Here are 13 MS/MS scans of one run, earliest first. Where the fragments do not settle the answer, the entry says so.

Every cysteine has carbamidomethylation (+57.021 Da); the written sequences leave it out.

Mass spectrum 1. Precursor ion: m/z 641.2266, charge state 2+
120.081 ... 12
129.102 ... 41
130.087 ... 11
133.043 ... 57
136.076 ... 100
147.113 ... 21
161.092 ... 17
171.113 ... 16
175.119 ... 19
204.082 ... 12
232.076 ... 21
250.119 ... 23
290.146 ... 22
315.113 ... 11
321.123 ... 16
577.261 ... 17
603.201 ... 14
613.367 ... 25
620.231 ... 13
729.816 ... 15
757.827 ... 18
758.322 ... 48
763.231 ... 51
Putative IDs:
1) CGPGCACPTCAA | 0.90
Cleavages seen: 5 of 11
Source protein: Uncharacterized protein (LOC101257315, A0A3Q7EV26)
Marked peaks: 133.043 -> a1 | 161.092 -> y2 | 315.113 -> b3 | 321.123 -> y3 | 603.201 -> b6 | 763.231 -> b7

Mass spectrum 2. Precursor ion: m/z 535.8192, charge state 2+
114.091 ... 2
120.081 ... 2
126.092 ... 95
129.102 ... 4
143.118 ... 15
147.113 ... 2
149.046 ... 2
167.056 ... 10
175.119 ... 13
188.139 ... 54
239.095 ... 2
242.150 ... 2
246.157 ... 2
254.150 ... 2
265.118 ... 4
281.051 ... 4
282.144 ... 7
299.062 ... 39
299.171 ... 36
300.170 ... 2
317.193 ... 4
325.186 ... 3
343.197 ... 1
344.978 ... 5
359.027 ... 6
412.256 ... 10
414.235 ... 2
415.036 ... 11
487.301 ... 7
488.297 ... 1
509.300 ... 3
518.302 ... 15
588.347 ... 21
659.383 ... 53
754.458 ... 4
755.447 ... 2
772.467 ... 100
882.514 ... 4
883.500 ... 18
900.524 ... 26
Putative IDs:
1) LNAIEINKR | 0.25
Marked peaks: 175.119 -> y1 | 282.144 -> b3-NH3 | 299.171 -> b3 | 412.256 -> b4 | 659.383 -> y5 | 754.458 -> y6-H2O | 755.447 -> y6-NH3 | 772.467 -> y6

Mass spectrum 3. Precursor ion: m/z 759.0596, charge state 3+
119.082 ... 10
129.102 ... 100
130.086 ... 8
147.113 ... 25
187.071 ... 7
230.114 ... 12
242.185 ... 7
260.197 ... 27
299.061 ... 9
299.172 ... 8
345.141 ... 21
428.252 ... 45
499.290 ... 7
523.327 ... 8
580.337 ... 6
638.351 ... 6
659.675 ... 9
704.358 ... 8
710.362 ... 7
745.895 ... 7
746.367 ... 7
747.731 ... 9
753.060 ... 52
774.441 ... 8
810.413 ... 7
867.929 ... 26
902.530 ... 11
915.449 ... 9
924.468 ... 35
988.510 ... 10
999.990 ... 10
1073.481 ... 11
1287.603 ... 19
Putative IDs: not identified

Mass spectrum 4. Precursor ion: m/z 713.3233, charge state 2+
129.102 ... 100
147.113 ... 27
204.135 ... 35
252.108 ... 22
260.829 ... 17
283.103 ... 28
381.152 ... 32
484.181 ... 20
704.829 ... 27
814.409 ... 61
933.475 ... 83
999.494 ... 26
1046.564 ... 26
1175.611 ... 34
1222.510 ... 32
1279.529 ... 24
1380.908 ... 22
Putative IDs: unknown

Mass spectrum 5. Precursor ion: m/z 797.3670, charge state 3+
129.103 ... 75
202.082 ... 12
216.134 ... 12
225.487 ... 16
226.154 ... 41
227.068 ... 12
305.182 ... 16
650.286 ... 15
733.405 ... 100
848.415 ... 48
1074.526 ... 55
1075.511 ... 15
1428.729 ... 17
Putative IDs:
1) QDSSNSANSAPKEPEPMSIDSKA | 0.60
Marked peaks: 227.068 -> b2-NH3 | 305.182 -> y3 | 650.286 -> b13-NH3++ | 848.415 -> y8 | 1074.526 -> y10 | 1428.729 -> y13

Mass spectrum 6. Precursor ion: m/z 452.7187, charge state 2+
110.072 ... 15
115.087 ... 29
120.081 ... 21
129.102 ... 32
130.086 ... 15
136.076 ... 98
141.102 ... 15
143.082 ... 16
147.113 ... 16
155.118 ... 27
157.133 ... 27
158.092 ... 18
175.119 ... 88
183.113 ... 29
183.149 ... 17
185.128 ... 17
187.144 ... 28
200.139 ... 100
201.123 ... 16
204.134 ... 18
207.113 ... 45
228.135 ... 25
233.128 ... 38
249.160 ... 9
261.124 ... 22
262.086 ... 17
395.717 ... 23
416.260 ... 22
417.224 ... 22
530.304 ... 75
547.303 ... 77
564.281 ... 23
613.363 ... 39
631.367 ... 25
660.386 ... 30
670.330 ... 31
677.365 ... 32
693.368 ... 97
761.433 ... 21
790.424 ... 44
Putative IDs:
1) AYNYFAR | 0.30
Marked peaks: 120.081 -> immonium F | 136.076 -> immonium Y | 158.092 -> y1-NH3 | 175.119 -> y1 | 207.113 -> a2 | 670.330 -> y5

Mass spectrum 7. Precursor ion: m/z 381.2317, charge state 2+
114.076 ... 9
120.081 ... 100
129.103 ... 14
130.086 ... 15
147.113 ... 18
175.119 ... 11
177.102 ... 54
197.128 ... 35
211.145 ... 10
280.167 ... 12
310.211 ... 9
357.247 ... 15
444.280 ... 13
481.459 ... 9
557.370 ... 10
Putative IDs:
1) GFLSPLK | 0.90
Cleavages seen: 4 of 6
Marked peaks: 120.081 -> immonium F | 129.103 -> y1-H2O | 130.086 -> y1-NH3 | 147.113 -> y1 | 177.102 -> a2 | 211.145 -> int. PL | 357.247 -> y3 | 444.280 -> y4 | 557.370 -> y5

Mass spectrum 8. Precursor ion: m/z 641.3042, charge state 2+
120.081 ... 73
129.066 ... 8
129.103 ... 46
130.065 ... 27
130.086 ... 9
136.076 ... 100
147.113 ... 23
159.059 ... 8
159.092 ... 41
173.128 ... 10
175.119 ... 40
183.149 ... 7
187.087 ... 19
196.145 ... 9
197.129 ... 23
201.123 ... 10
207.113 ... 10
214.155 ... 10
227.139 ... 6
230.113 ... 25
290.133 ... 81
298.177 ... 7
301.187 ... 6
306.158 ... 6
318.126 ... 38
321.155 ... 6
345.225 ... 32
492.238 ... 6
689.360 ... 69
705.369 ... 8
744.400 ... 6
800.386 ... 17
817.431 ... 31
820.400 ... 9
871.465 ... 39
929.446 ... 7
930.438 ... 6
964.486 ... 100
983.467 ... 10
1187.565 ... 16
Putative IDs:
1) MWFQGTADAVR | 0.85
Cleavages seen: 4 of 10
Marked peaks: 120.081 -> immonium F | 159.092 -> immonium W | 175.119 -> y1 | 230.113 -> int. GTA | 290.133 -> a2 | 318.126 -> b2 | 345.225 -> y3 | 689.360 -> y7 | 800.386 -> y8-NH3 | 964.486 -> y9

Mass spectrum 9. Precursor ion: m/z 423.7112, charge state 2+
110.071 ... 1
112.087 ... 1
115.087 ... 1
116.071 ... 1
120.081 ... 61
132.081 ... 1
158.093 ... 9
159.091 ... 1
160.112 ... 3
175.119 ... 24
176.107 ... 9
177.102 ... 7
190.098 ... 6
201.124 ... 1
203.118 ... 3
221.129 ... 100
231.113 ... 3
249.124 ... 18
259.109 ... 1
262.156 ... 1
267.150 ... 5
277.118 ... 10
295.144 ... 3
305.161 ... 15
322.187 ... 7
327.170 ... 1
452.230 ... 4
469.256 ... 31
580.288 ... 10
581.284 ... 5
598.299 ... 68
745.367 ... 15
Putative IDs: no peptide assigned

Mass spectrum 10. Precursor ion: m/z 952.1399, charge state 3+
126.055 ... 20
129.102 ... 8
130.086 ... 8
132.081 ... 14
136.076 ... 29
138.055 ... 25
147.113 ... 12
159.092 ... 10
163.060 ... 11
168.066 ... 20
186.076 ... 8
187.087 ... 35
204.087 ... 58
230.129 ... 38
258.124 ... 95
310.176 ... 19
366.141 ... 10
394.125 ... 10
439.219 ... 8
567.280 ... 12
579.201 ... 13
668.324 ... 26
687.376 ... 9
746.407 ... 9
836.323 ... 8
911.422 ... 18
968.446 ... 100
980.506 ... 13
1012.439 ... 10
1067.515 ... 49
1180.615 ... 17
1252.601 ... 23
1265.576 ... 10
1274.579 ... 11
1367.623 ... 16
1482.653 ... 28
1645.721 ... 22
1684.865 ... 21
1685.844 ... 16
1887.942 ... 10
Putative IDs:
1) GNANLTSQNKPSVGLVYVDEQYSGWK | 0.55
Marked peaks: 129.102 -> y1-H2O | 130.086 -> y1-NH3 | 136.076 -> immonium Y | 147.113 -> y1 | 159.092 -> immonium W | 1012.439 -> y8 | 1252.601 -> b24-H2O++ | 1274.579 -> y10
Likely also present: AWYDDGQVGGWTQEYK (2+, m/z 951.92): 258.124 -> b2 | 310.176 -> y2 | 439.219 -> y3 | 567.280 -> y4 | 668.324 -> y5 | 836.323 -> b7 | 911.422 -> y7 | 968.446 -> y8 | 1067.515 -> y9 | 1367.623 -> y12 | 1482.653 -> y13 | 1645.721 -> y14

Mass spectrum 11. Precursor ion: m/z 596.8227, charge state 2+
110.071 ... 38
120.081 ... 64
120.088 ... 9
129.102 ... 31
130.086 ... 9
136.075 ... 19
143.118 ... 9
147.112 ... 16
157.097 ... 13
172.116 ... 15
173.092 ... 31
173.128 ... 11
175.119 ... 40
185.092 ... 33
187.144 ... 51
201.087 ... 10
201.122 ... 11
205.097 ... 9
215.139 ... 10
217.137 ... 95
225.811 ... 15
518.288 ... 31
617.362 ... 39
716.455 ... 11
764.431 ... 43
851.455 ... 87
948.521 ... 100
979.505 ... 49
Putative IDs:
1) MIPSFVTEIR | 0.98
Cleavages seen: 6 of 9
Source protein: Uncharacterized protein (LOC101257899, A0A3Q7ENX2)
Marked peaks: 120.081 -> immonium F | 157.097 -> int. PS-CO | 173.128 -> int. VT-CO | 175.119 -> y1 | 185.092 -> int. PS | 201.122 -> int. VT | 217.137 -> a2 | 518.288 -> y4 | 617.362 -> y5 | 764.431 -> y6 | 851.455 -> y7 | 948.521 -> y8

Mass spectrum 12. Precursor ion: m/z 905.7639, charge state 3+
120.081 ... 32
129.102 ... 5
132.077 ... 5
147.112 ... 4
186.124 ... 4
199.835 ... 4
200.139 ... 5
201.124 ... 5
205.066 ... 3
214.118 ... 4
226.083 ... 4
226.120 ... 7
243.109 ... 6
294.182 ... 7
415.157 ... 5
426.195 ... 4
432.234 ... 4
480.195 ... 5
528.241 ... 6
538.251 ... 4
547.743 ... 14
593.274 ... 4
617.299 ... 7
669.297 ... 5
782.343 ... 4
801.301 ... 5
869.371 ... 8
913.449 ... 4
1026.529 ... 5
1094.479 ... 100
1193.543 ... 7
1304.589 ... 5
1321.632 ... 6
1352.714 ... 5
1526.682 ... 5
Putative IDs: unassigned

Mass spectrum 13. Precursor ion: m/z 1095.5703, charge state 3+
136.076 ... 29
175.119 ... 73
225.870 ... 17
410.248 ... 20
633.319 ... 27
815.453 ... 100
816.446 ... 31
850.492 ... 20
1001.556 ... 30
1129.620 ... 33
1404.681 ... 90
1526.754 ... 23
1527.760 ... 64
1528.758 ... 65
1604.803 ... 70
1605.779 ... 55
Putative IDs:
1) IAVDAYVAPNVVLAGQVTVCDGASVWNGAVLR | 0.60
Marked peaks: 136.076 -> immonium Y | 175.119 -> y1 | 633.319 -> b6 | 815.453 -> y7 | 1001.556 -> y9 | 1129.620 -> y11 | 1404.681 -> y13 | 1604.803 -> y15

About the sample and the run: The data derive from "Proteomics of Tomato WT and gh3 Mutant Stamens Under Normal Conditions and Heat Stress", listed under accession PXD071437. Sample: Solanum lycopersicum. Proteins were digested with trypsin. The experiment used Q Exactive as its mass spectrometer.